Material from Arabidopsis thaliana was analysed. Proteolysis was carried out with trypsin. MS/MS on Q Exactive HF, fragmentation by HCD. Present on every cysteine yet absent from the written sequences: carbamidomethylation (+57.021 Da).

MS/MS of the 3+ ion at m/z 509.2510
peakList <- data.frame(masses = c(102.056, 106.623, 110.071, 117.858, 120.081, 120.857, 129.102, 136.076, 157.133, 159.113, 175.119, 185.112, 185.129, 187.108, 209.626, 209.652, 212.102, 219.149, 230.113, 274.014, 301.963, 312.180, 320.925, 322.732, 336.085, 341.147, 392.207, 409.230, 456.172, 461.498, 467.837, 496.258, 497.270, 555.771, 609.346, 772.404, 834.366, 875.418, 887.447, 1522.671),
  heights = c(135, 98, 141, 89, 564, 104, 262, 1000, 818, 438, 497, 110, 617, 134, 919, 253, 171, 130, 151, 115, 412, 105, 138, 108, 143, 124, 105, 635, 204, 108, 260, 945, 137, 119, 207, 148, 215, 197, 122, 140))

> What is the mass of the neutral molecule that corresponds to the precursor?
Applying (m/z − 1.00728) × 3 yields 1524.731 Da.

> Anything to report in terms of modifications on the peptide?
Nope.

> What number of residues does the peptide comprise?
13 residues long.

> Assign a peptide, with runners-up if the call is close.
1) LANPNEDYISPHR (confidence 99%)

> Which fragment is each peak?
y1 at 175.119, y2 at 312.180, y3 at 409.230, y4 at 496.258, y5 at 609.346, y6 at 772.404, y7 at 887.447, b2 at 185.129, y3-NH3 at 392.207, a2 at 157.133, int. NP at 212.102, int. PNE at 341.147, int. PNED at 456.172, Imm-E at 102.056, Imm-H at 110.071, Imm-Y at 136.076